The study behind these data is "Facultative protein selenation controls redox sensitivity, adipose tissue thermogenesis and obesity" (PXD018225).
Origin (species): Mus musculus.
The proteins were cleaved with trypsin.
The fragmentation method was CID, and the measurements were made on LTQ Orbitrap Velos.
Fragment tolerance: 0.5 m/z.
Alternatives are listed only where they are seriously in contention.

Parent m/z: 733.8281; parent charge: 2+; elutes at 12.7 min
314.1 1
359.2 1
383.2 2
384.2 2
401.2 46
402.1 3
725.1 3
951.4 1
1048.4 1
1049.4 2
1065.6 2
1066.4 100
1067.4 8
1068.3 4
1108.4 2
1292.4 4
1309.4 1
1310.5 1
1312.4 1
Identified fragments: [(1066.4, "b6"), (401.2, "y3"), (1067.4, "b6 isotope"), (1292.4, "b8"), (402.1, "y3 isotope"), (384.2, "y3-NH3"), (1049.4, "b6-NH3"), (951.4, "b5"), (1048.4, "b6-H2O"), (359.2, "b1")]
Best candidate: [TMT6plex]-ESNC[Nethylmaleimide]YDPER (confidence 99%)
Modified residues: a TMT 6/10/11-plex tag on the N-terminus and N-ethylmaleimide on C4 | Formula: C58[13C]4H92N15[15N]O23S | Monoisotopic mass: 1465.6346 Da | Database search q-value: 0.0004 | Residues whose order the peaks leave open: S2-Y5, P7-E8